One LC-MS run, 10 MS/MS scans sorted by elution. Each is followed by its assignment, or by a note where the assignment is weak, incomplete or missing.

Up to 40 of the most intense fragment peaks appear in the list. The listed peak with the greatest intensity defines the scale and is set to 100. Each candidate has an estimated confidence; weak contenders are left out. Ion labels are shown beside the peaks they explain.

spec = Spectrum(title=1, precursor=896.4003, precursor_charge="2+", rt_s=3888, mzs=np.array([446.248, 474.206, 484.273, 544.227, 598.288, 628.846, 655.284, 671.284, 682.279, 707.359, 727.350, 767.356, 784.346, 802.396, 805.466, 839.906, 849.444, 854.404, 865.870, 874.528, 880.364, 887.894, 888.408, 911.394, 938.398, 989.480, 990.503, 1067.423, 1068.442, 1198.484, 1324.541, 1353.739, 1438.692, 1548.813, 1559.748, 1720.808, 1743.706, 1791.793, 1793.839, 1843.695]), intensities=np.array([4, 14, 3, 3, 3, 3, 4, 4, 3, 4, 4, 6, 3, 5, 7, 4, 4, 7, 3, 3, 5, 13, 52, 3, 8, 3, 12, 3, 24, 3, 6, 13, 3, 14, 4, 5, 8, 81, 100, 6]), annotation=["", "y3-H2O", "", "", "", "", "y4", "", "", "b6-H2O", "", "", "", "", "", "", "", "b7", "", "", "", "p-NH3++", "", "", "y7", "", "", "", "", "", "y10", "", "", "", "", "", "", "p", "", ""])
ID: APWIEQEGPEYW[Oxidation]DR, long shot, 35%

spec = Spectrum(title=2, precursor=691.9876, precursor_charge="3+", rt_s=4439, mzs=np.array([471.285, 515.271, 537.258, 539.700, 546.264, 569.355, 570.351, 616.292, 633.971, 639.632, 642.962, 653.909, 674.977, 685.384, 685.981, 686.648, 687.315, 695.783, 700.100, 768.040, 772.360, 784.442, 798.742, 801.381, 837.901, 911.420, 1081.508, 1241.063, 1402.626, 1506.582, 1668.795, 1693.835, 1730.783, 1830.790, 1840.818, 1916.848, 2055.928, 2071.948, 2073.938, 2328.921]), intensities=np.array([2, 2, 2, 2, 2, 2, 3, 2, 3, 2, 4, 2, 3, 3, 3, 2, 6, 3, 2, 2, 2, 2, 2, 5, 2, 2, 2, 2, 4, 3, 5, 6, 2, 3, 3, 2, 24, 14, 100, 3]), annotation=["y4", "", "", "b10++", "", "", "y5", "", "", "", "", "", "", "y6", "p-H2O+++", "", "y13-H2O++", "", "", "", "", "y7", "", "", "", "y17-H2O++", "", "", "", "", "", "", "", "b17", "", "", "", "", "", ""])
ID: FSMP[Oxidation]GFKGEGPDVDVNLPK with an aluminium ion in place of three protons (+23.958 Da) (unlocalised), long shot, 30% or FSM[Oxidation]PGFKGEGPDVDVNLPK, carrying an aluminium ion in place of three protons (+23.958 Da) at an undetermined site, long shot, 10%
The site of the modification is ambiguous.

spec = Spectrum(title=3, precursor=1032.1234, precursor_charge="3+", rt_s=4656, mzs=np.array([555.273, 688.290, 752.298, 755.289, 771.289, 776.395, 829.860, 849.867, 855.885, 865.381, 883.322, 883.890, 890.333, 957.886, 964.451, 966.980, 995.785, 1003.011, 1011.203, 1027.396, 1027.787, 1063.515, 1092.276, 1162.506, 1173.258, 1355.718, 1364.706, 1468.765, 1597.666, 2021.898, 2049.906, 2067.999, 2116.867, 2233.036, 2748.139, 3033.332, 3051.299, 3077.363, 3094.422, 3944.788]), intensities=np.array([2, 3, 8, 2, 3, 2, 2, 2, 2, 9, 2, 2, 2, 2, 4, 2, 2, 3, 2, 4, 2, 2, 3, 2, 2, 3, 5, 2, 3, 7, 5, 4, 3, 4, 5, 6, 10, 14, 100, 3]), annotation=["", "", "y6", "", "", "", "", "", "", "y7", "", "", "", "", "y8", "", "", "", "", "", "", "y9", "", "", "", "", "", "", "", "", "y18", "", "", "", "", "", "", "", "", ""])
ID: TLYDAELSQMQSHISDTSVVLSM[Oxidation]DNNR with an aluminium ion in place of three protons (+23.958 Da); the site is not settled, toss-up, 40%

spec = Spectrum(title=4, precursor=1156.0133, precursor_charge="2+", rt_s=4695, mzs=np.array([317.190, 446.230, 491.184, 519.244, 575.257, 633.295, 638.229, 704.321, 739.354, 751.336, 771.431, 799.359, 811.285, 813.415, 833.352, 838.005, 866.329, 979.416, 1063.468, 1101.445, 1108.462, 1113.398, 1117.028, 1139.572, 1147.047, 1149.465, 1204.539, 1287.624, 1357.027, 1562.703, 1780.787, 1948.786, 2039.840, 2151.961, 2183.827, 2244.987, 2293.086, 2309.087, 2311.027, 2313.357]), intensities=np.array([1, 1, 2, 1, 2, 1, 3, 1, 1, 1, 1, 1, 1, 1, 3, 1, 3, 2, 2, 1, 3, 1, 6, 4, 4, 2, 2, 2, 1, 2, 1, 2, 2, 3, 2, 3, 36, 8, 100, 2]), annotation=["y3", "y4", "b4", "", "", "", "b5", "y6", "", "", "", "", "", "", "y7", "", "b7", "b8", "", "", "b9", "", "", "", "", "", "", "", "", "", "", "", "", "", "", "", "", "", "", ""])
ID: M[Dioxidation]AQQM[Oxidation]LDLEEQLEEEEAAR, toss-up, 40%

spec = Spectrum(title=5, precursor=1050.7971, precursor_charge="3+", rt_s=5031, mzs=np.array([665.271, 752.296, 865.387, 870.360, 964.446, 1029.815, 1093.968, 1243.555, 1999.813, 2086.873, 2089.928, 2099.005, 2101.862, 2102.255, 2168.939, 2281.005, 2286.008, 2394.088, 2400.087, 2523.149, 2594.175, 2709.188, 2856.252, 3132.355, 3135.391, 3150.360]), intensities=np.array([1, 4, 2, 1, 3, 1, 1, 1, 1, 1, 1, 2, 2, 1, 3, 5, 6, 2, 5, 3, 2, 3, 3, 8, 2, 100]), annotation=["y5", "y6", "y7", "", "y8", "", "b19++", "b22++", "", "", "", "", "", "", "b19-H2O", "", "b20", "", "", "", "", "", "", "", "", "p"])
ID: MFFDAELSQM[Dioxidation]QTHVSDTSVVLSM[Oxidation]DNNR, toss-up, 40%

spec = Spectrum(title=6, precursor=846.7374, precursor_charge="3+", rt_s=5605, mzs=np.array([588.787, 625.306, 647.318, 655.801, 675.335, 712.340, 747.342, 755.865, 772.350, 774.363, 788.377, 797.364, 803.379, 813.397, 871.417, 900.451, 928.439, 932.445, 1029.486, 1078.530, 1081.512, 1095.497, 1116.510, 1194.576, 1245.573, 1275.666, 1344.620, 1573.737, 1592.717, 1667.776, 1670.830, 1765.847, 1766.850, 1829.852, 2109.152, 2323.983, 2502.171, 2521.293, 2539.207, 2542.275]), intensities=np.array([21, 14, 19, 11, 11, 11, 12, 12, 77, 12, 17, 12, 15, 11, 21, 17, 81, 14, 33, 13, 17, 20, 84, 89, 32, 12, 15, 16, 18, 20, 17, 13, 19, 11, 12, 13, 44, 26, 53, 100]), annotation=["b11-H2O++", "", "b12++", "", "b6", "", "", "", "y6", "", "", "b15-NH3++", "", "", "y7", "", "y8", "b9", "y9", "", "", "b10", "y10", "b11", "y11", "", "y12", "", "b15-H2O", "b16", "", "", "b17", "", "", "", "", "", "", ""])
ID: IKW[Trp->Kynurenin]GDAGAEYVVESTGVFTTM[Oxidation]EK, long shot, 35%

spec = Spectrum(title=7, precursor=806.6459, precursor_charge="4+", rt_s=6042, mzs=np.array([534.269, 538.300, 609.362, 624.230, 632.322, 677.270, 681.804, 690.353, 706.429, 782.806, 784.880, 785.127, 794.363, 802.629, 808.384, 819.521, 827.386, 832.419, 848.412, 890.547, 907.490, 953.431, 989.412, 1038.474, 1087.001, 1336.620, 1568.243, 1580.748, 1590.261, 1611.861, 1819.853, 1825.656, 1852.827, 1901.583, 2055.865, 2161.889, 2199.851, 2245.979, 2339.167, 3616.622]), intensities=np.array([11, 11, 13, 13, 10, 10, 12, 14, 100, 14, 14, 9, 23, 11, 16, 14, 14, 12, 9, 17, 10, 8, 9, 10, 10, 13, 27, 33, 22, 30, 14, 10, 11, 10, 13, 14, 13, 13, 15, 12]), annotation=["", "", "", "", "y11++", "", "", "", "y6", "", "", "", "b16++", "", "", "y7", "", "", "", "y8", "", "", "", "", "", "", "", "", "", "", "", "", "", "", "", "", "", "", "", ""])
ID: TTGIVM[Oxidation]DSGDGVTHTVPIYEGYALPHAILR plus an aluminium ion in place of three protons (+23.958 Da), site not determined, long shot, 35%

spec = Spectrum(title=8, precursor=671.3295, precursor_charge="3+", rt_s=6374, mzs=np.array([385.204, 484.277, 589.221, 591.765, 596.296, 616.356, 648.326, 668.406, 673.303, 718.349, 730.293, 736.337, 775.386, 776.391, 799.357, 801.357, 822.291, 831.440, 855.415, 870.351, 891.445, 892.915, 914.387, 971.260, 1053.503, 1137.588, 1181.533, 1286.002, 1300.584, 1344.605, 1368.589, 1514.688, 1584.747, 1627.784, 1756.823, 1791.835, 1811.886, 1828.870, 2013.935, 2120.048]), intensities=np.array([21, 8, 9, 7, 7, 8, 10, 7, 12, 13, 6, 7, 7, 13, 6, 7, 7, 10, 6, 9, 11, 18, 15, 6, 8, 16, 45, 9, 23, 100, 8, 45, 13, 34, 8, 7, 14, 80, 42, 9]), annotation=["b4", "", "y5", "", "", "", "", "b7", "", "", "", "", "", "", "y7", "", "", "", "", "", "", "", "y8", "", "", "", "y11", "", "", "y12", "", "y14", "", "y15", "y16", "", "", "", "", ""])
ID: AIAELGIYPAVDPLDSTSR with an aluminium ion in place of three protons (+23.958 Da); the site is not settled, toss-up, 40%

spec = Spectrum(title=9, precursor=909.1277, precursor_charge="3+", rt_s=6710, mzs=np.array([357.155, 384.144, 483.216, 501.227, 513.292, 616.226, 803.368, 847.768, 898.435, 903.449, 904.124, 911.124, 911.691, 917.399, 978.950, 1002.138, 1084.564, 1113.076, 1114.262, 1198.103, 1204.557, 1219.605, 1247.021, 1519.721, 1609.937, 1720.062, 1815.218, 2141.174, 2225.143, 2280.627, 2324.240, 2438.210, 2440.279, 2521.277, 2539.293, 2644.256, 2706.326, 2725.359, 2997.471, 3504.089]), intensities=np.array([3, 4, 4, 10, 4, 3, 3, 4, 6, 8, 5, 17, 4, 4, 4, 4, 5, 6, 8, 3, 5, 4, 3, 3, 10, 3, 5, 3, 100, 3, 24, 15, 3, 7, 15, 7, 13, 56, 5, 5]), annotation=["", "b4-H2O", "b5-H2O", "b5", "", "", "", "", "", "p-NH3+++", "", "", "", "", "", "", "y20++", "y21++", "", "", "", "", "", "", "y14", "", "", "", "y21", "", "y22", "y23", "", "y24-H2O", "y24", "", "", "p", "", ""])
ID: DATNVGD[Dehydrated]EGGFAPNILENKEGLELLK, long shot, 20% or DATNVGDE[Dehydrated]GGFAPNILENKEGLELLK, long shot, 15%
The site of the modification is ambiguous.

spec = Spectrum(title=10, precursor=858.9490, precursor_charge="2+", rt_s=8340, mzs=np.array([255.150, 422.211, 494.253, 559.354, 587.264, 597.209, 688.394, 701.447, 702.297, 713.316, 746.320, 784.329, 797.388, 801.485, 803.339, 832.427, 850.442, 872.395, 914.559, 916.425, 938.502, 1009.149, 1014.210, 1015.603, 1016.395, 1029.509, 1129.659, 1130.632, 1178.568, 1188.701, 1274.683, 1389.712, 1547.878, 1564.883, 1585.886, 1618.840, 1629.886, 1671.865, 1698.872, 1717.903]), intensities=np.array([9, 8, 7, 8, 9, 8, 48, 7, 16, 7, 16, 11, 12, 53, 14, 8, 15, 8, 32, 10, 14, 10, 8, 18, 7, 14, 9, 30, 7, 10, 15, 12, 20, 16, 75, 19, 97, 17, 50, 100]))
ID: not identified

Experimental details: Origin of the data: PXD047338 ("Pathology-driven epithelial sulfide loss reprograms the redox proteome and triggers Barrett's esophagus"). Source species: Homo sapiens. The study examines protein persulfidation and total proteome changes in esophageal epithelium across healthy squamous, reflux-exposed (GERD) and metaplastic (Barrett's esophagus) tissue from patients. Experimental models altering hydrogen sulfide levels are also used. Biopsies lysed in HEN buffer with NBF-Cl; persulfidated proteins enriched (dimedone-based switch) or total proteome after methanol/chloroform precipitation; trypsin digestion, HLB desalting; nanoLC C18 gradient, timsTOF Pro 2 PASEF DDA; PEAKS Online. Experimental condition: material: esophageal biopsy. The peptides come from proteins digested with trypsin. Mass spectrometer used: timsTOF Pro 2.